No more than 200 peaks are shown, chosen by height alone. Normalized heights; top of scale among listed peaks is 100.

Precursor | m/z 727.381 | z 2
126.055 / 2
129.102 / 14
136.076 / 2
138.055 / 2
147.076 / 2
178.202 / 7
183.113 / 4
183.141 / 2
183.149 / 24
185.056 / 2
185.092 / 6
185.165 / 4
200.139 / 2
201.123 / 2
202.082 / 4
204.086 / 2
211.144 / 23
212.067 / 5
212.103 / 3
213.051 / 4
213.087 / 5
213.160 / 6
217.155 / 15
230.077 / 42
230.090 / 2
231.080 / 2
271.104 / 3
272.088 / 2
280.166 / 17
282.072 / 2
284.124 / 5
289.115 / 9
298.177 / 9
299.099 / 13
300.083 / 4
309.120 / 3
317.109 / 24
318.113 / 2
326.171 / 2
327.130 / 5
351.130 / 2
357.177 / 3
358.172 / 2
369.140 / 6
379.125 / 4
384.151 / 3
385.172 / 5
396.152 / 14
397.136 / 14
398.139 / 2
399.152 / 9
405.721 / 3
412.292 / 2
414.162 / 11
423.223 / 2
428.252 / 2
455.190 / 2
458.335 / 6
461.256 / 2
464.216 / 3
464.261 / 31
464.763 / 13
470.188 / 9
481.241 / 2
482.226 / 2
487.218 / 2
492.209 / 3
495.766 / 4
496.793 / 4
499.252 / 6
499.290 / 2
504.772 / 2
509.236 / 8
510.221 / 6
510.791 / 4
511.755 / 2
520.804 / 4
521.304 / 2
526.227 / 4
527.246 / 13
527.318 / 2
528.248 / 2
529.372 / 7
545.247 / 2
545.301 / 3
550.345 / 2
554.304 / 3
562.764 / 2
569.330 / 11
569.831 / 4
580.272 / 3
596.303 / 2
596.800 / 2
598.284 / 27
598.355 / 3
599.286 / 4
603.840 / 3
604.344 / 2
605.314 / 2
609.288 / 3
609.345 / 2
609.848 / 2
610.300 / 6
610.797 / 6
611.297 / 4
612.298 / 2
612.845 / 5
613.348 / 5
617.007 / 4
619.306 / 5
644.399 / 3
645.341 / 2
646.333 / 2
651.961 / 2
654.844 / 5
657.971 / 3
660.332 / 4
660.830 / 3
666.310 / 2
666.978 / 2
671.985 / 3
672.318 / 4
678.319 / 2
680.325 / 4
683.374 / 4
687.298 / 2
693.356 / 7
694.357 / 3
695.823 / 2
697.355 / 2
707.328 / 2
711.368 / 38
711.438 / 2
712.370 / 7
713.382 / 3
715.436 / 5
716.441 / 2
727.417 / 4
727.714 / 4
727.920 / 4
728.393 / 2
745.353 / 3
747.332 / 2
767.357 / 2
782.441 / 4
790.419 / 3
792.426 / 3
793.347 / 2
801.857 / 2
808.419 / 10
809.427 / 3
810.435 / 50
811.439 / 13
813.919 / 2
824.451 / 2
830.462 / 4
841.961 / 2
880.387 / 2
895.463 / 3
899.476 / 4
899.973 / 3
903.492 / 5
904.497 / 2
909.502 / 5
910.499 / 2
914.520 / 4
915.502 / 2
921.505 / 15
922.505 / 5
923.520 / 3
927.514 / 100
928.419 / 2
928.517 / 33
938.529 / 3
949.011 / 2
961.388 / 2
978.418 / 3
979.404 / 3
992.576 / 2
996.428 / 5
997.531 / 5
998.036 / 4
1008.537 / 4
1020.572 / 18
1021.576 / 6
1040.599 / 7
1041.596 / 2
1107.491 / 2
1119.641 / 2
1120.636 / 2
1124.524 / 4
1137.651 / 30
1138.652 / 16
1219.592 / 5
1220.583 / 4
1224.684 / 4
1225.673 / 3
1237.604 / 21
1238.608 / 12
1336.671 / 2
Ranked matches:
1. DNSPLPDADAKLVV: 0.99
Mods: none; Calculated monoisotopic mass: 1452.7460 Da; Bond coverage: 12 of 13; Protein match: Uncharacterized protein (LOC112291799, A0A2K1JIX3); Position in protein: 90-103; Taxon: Physcomitrium patens; Measured neutral mass: 1452.747 Da; Order not shown by the fragments: D1-N2
Ion assignments: {"183.149": "internal-PL-CO", "185.092": "internal-SP", "185.165": "internal-LV-CO", "200.139": "internal-AK", "202.082": "a2", "211.144": "internal-PL", "212.067": "b2-H2O", "213.051": "b2-NH3", "213.087": "internal-PD", "213.160": "internal-LV", "217.155": "y2", "230.077": "b2", "231.080": "b2 iso1", "280.166": "internal-SPL-H2O", "284.124": "internal-PDA", "289.115": "a3", "298.177": "internal-SPL", "299.099": "b3-H2O", "300.083": "b3-NH3", "317.109": "b3", "318.113": "b3 iso1", "326.171": "internal-LPD", "396.152": "b4-H2O", "397.136": "b4-NH3", "398.139": "b4-NH3 iso1", "399.152": "internal-PDAD", "412.292": "internal-AKLV", "414.162": "b4", "423.223": "internal-PLPD", "428.252": "internal-DAKL", "458.335": "y4", "464.261": "y9²⁺", "464.763": "y9²⁺ iso1", "470.188": "internal-PDADA", "499.252": "a5", "509.236": "b5-H2O", "510.221": "b5-NH3", "520.804": "y10²⁺", "521.304": "y10²⁺ iso1", "527.246": "b5", "528.248": "b5 iso1", "529.372": "y5", "562.764": "b11²⁺", "569.330": "y11²⁺", "569.831": "y11²⁺ iso1", "598.284": "internal-PDADAK", "599.286": "internal-PDADAK iso1", "603.840": "y12-H2O²⁺", "604.344": "y12-H2O²⁺ iso1", "609.288": "internal-PLPDAD", "610.300": "b12-H2O²⁺", "610.797": "b12-H2O²⁺ iso1", "611.297": "b12-H2O²⁺ iso2", "612.845": "y12²⁺", "613.348": "y12²⁺ iso1", "619.306": "b12²⁺", "644.399": "y6", "660.332": "b13-NH3²⁺", "660.830": "b13-NH3²⁺ iso1", "715.436": "y7", "716.441": "y7 iso1", "830.462": "y8", "909.502": "y9-H2O", "910.499": "y9-H2O iso1", "927.514": "y9", "928.517": "y9 iso1", "978.418": "b10-H2O", "979.404": "b10-NH3", "996.428": "b10", "1040.599": "y10", "1041.596": "y10 iso1", "1107.491": "b11-NH3", "1119.641": "y11-H2O", "1120.636": "y11-H2O iso1", "1124.524": "b11", "1137.651": "y11", "1138.652": "y11 iso1", "1219.592": "b12-H2O", "1224.684": "y12", "1237.604": "b12", "1238.608": "b12 iso1", "1336.671": "b13"}

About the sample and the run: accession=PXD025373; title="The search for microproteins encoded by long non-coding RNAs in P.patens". Taxonomy: Physcomitrium patens. Recorded for this sample: material: gametophore; extract: endogenous peptides. The peptides under study were measured in the absence of a protease digestion step. Note that the data were acquired on Q Exactive HF with HCD fragmentation.